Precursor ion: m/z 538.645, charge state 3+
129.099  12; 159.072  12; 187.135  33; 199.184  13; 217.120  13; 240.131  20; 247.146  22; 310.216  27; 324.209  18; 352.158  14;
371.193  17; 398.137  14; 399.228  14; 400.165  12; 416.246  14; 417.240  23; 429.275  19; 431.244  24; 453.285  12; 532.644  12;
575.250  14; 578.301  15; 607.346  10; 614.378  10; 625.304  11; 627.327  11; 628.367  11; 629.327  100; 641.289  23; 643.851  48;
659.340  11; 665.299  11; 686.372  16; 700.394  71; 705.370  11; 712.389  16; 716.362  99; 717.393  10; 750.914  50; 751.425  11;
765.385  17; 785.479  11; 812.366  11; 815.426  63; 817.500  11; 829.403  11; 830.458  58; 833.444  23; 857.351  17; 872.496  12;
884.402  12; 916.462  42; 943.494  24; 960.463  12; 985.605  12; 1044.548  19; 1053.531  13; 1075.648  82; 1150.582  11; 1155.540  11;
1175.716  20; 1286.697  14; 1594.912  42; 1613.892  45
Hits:
1) ITILEKTVSPDRLE (almost certain, 99%)
Modifications: none
Molecular formula: C71H124N18O24
Cleavages seen: 9 of 13
Taxon: Homo sapiens
Neutral mass: 1612.913 Da
Peak annotations: 417.240 (y3); 629.327 (y5); 716.362 (y6); 815.426 (y7); 916.462 (y8); 1044.548 (y9); 1286.697 (y11); 643.851 (y11^2); 700.394 (y12^2); 750.914 (y13^2); 985.605 (b9); 399.228 (y3-18); 578.301 (y10-18^2); 310.216 (b3-18); 532.644 (precursor-18^3); 1613.892 (precursor); 416.246 (internal KTVS); 751.425 (y13^2+i)

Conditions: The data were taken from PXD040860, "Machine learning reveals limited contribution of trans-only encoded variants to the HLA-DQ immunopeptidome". Sampled organism(s): Homo sapiens. The peptides were measured without protease digestion. Tandem mass spectra were obtained on TripleTOF 5600.